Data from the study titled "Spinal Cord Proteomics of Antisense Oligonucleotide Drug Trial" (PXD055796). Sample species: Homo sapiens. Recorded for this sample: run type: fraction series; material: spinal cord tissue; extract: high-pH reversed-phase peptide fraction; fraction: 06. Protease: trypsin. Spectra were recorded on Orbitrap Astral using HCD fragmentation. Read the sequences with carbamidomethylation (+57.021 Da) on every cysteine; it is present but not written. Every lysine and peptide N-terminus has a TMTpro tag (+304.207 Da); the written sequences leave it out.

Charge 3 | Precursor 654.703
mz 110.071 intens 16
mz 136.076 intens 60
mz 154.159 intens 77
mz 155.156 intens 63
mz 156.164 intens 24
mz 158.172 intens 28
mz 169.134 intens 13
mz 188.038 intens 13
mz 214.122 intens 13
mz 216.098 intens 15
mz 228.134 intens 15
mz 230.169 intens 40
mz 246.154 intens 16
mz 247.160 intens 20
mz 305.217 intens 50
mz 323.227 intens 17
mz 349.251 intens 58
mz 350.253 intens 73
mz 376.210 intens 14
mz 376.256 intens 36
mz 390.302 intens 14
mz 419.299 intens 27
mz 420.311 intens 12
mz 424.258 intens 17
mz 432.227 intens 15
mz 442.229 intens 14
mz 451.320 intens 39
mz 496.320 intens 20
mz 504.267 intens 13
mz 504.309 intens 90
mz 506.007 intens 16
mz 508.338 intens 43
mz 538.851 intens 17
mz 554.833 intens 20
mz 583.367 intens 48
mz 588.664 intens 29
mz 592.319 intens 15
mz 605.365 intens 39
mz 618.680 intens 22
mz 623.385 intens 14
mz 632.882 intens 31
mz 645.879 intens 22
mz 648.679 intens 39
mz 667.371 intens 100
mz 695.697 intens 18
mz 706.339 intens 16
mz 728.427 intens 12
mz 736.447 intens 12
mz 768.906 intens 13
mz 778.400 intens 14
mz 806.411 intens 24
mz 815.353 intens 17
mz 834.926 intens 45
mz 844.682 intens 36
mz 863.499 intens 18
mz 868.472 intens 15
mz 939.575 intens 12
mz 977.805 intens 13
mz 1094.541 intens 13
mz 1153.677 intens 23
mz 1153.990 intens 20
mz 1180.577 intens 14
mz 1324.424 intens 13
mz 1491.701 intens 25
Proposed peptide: AQYPVVNTNYGK
Conf.: 0.99
Alternatives: -
Modified residues: only the fixed ones
Monoisotopic mass: 1961.0868 Da
Share of listed intensity explained: 23%
Bonds covered: 6 of 11
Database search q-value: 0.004
Specificity: one end was not made by the enzyme
Peak identities: imm Y = 136.076; b1 = 376.256; y1 = 451.320; b2 = 504.309; y2 = 508.338; b3 = 667.371; b5 = 863.499; y5-H2O = 868.472